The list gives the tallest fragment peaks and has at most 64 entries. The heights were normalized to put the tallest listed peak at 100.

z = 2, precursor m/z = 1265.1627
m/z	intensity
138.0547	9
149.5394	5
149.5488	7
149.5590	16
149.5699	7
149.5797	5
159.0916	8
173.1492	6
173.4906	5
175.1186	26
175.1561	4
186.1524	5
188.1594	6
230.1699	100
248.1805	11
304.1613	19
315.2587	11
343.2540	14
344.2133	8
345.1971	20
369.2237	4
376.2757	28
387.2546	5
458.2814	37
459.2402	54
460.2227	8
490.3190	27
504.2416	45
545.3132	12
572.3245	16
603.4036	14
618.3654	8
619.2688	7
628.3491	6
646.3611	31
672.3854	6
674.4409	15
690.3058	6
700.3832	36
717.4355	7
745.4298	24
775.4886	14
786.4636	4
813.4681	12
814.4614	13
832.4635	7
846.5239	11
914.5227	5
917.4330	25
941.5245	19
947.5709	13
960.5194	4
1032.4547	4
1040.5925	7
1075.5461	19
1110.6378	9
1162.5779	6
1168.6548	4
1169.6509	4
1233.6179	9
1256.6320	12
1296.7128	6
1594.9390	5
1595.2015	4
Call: (tmt)-IDSTVSQDSAWYTATAINK(tmt) (confident, 99%)
PTMs: a TMT 6/10/11-plex tag on the N-terminus and a TMT 6/10/11-plex tag on K19; Elemental formula: C106[13C]8H179N25[15N]2O37; Monoisotopic mass: 2528.3164 Da; Matched intensity: 49%; Bond coverage: 18 of 18; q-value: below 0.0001; Observed mass: 2528.311 Da
Assigned peaks:
230.17,tag ion
458.28,b2+
646.36,b4+
376.28,y1+
490.32,y2+
745.43,b5+
1075.55,b8+
674.44,y4+
775.49,y5+
603.40,y3+
343.25,b1+
947.57,y7+
545.31,b3+
846.52,y6+
315.26,a1+
1110.64,y8+
1233.62,b10+
159.09,immonium W
618.37,a4+
717.44,a5+
832.46,b6+
1296.71,y9+
628.35,b4-H2O+
1162.58,b9+
960.52,b7+
Further peaks fit a co-eluting peptide: (tmt)-NDLQLQVQAEQDNLADAEER, charge 2, m/z 1264.62; its peaks: y1+ 175.12, y2+ 304.16, b2+ 459.24, y4+ 504.24, b3+ 572.32, y5+ 619.27, y6+ 690.31, b4+ 700.38, b5+ 813.47, y8+ 917.43, b6+ 941.52, y9+ 1032.45, b7+ 1040.59, b8+ 1168.65

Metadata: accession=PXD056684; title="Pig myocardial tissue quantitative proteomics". Taxonomy: Sus scrofa domesticus. Myocardial proteins were digested with trypsin on 30K filters and labelled with TMT10plex. Peptides were separated on a 50 cm C18 nano-column with a 300 min gradient and analysed on an Orbitrap Fusion by DDA with HCD fragmentation. Sample details: strain: Large White; material: myocardial tissue. The proteins were cleaved with trypsin. Spectra were acquired by HCD fragmentation; the instrument was Orbitrap Fusion.